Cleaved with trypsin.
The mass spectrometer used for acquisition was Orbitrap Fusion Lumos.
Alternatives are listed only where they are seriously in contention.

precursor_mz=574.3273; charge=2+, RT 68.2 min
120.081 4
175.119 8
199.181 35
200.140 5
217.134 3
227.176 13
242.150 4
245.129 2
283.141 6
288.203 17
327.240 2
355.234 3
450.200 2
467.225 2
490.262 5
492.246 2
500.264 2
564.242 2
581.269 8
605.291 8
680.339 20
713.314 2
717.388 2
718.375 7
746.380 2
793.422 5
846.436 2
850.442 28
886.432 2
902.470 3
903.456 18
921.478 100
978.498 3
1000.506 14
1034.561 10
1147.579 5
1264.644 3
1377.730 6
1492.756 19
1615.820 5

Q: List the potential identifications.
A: {"IIAGIVNYER": "99%"}

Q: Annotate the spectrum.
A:
y1	175.119
a2	199.181
b2	227.176
internal IAG	242.150
a4	327.240
b4	355.234
y3-NH3	450.200
y3	467.225
y4-NH3	564.242
y4	581.269
y5	680.339
y6	793.422
y7	850.442
y8	921.478
y9	1034.561

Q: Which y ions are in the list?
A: y1, y3, y4, y5, y6, y7, y8 and y9.

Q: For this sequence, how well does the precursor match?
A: The deviation from the calculated m/z of 574.3271 is +0.3 ppm.